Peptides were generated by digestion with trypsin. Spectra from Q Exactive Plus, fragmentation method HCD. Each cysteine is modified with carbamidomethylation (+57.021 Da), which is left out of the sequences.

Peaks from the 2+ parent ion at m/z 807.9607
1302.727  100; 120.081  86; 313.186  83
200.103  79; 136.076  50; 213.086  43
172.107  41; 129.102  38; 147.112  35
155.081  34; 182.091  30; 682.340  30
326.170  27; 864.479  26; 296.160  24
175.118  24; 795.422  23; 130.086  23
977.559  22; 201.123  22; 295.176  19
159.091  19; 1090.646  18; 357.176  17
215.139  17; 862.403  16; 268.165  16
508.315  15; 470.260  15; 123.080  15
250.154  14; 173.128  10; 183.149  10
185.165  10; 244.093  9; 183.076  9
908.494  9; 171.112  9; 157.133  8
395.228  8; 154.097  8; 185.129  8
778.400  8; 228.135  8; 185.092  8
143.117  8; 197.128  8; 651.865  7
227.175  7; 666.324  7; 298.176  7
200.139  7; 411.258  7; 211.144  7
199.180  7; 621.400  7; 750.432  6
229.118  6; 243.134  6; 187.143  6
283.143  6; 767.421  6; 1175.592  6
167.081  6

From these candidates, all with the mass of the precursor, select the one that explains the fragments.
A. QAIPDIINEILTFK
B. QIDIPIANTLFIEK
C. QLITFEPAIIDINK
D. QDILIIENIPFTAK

A, sequence QAIPDIINEILTFK.

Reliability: 0.99
Explained peaks:
mz,ion
1302.727,y11+
120.081,imm. F
313.186,b3+
200.103,b2+
213.086,int PD
172.107,a2+
129.102,y1-H2O+
147.112,y1+
182.091,b2-H2O+
682.340,int PDIINE
326.170,int IPD
864.479,y7+
296.160,b3-NH3+
130.086,y1-NH3+
977.559,y8+
201.123,int DI-CO
295.176,b3-H2O+
1090.646,y9+
357.176,int INE
215.139,int LT
508.315,y4+
470.260,int IINE
183.149,int IP-CO
244.093,int NE
183.076,b2-NH3+
157.133,int AI-CO
395.228,y3+
185.129,int AI
228.135,int IN
185.092,int PD-CO
197.128,int LT-H2O
651.865,y11++
227.175,int II
200.139,int IN-CO
211.144,int IP
199.180,int II-CO
621.400,y5+
750.432,y6+
229.118,int DI
243.134,int EI
187.143,int LT-CO